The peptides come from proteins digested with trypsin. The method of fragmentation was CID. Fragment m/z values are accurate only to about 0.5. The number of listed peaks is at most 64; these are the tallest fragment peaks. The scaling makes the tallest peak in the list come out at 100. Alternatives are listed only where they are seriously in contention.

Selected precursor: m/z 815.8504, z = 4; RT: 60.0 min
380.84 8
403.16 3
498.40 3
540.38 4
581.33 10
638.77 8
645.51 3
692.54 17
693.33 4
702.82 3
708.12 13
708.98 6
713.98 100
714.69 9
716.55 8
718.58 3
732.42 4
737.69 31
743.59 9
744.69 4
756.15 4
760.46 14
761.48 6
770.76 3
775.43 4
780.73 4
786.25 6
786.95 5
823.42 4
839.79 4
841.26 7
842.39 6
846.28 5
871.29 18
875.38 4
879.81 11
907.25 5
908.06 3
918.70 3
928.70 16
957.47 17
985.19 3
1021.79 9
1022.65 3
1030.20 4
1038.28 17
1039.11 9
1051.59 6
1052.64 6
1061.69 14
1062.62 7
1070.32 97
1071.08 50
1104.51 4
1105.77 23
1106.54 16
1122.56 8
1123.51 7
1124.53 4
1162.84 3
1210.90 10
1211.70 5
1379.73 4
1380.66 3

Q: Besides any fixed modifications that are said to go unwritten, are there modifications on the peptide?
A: Yes, the peptide bears oxidation on M5 and oxidation on M20.

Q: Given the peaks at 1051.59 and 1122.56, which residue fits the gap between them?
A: They sit 70.97 apart, and that matches alanine (A) (residue mass 71.04).

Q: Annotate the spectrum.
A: 380.84 -> y6 2+, 403.16 -> y3, 540.38 -> y4, 581.33 -> y13 3+, 713.98 -> y17 3+, 737.69 -> y18 3+, 760.46 -> y6, 761.48 -> y6 iso1, 841.26 -> b7, 871.29 -> y13 2+, 875.38 -> y7, 879.81 -> y22 3+, 928.70 -> y14 2+ or y23 3+, 1021.79 -> y16 2+, 1038.28 -> b18 2+, 1051.59 -> b9, 1070.32 -> y17 2+, 1104.51 -> b10-H2O, 1105.77 -> y18 2+, 1122.56 -> b10, 1123.51 -> b10 iso1, 1210.90 -> y20 2+

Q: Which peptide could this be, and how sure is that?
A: {"FGSWM(+15.99)TDPLAPEGDNRVWYM(+15.99)DGYHNNR": 0.98}

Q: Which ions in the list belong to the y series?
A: y3, y4, y6, y7, y13, y16, y17, y18, y20 and y22.